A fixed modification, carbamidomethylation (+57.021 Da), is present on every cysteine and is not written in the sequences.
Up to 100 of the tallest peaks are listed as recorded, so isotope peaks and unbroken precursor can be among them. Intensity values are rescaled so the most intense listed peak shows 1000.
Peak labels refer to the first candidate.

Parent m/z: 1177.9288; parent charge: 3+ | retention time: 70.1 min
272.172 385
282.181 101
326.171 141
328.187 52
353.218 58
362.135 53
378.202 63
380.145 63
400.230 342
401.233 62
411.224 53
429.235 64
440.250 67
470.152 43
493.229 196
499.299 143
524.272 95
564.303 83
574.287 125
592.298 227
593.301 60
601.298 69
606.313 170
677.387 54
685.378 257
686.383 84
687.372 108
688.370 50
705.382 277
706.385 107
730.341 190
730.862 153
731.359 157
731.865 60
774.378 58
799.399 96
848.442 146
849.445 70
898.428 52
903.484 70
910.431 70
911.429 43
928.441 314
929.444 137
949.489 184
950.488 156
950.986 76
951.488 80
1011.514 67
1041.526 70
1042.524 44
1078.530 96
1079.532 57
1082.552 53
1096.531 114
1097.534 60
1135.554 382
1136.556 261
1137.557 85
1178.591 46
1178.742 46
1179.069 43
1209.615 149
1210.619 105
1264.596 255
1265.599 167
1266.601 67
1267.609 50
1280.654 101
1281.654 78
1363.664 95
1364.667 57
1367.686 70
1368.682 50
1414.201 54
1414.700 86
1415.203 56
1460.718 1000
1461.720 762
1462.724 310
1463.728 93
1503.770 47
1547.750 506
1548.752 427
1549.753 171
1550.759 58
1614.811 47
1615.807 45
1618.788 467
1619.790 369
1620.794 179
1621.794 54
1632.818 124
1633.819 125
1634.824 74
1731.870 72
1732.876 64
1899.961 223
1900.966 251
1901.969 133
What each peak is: 272.172 y(2) | 282.181 internal PAI | 326.171 internal PLD | 328.187 b(3) | 353.218 internal PAIA | 362.135 internal DTY-H2O | 378.202 internal TYL | 380.145 internal DTY | 400.230 y(3) | 401.233 y(3) iso1 | 411.224 b(4)-H2O | 429.235 b(4) | 440.250 internal PAIAS | 493.229 internal DTYL | 499.299 y(4) | 524.272 internal PTPLD | 564.303 a(5) | 574.287 b(5)-H2O | 592.298 b(5) | 593.301 b(5) iso1 | 601.298 internal PLDFQ | 677.387 a(6) | 685.378 y(5) | 686.383 y(5) iso1 | 687.372 b(6)-H2O | 688.370 b(6)-H2O iso1 | 705.382 b(6) | 706.385 b(6) iso1 | 730.341 internal PLDFQE | 730.862 y(12)++ | 731.359 y(12)++ iso1 | 731.865 y(12)++ iso2 | 774.378 y(13)++ | 848.442 y(6) | 849.445 y(6) iso1 | 903.484 b(8) | 949.489 y(7) | 950.488 y(7) iso1 | 951.488 y(7) iso2 | 1078.530 y(8) | 1079.532 y(8) iso1 | 1135.554 y(9) | 1136.556 y(9) iso1 | 1137.557 y(9) iso2 | 1264.596 y(10) | 1265.599 y(10) iso1 | 1266.601 y(10) iso2 | 1267.609 y(10) iso3 | 1363.664 y(11) | 1364.667 y(11) iso1 | 1414.201 y(25)++ | 1414.700 y(25)++ iso1 | 1415.203 y(25)++ iso2 | 1460.718 y(12) | 1461.720 y(12) iso1 | 1462.724 y(12) iso2 | 1463.728 y(12) iso3 | 1503.770 b(13) | 1547.750 y(13) | 1548.752 y(13) iso1 | 1549.753 y(13) iso2 | 1550.759 y(13) iso3 | 1614.811 b(14)-H2O | 1615.807 b(14)-H2O iso1 | 1618.788 y(14) | 1619.790 y(14) iso1 | 1620.794 y(14) iso2 | 1621.794 y(14) iso3 | 1632.818 b(14) | 1633.819 b(14) iso1 | 1634.824 b(14) iso2 | 1731.870 y(15) | 1732.876 y(15) iso1 | 1899.961 y(17) | 1900.966 y(17) iso1 | 1901.969 y(17) iso2
What it could be:
* LVDTYLPTPLDFQEPAIASPVEGETYWVQPR (99%)
Molecular formula: C164H243N37O50
Intensity explained: 85%
Bond coverage: 21 of 30
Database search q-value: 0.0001
Protein match: Glycogen operon protein GlgX (glgX, P72691)
Residues: 708-738
Taxon: Synechocystis sp.

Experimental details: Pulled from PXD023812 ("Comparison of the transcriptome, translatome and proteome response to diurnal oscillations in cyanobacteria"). Sample: Synechocystis sp. PCC 6803 substr. GT-I. Sample conditions: strain: PCC 6803 substrain GT-I; material: cells; medium: BG-11; setting: turbidostat photobioreactor, artificial day-night light regime, 7% CO2. Digested with trypsin. Acquired on Q Exactive HF with HCD.